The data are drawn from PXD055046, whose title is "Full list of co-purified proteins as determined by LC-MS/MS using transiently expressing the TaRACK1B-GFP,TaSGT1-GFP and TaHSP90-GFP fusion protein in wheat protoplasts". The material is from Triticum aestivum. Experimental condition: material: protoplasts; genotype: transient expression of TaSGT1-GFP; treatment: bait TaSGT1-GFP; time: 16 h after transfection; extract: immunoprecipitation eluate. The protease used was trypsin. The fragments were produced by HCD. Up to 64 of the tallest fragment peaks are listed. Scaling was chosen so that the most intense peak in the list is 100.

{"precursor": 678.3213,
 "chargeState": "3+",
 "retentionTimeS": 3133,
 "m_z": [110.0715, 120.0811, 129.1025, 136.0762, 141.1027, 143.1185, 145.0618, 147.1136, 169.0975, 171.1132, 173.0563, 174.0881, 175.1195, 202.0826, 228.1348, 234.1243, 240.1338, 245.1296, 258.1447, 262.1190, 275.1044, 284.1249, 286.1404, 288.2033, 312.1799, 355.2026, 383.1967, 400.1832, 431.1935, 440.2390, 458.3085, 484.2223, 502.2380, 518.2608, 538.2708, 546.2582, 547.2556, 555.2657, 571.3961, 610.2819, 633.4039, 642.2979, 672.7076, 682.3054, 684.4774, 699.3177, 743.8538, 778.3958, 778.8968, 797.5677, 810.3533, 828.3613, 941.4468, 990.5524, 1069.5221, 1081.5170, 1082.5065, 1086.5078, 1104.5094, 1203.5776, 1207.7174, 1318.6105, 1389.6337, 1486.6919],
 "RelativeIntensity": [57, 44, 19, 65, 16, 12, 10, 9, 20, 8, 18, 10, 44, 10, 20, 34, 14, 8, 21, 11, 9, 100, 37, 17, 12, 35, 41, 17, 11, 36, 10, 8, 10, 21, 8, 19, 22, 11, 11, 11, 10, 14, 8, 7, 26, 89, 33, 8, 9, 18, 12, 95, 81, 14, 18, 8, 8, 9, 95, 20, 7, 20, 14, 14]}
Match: DGLNFPADVYLEGSDQHR - 0.60 or DGLNFPADVYIEGSDQHR - 0.30
Mass alone cannot separate the I and L versions.
Matched peaks (top candidate): 284.1249 is internal PAD | 1104.5094 is y9+ | 828.3613 is y7+ | 699.3177 is y6+ | 941.4468 is y8+ | 136.0762 is imm Y | 110.0715 is imm H | 175.1195 is y1+ | 120.0811 is imm F | 383.1967 is internal PADV | 286.1404 is b3+ | 440.2390 is y3+ | 234.1243 is internal NF-CO | 743.8538 is y13++ | 547.2556 is b5+ | 258.1447 is a3+ | 228.1348 is internal LN | 1203.5776 is y10+ | 169.0975 is internal PA | 1318.6105 is y11+ | 546.2582 is internal PADVY | 173.0563 is b2+ | 400.1832 is b4+ | 141.1027 is internal PA-CO | 642.2979 is y5+ | 1486.6919 is y13+ | 1389.6337 is y12+ | 810.3533 is y7-H2O+ | 312.1799 is y2+ | 143.1185 is internal GL-CO | 431.1935 is internal FPAD | 262.1190 is internal NF | 555.2657 is y4+ | 145.0618 is a2+ | 1086.5078 is y9-H2O+ | 171.1132 is internal GL | 245.1296 is internal FP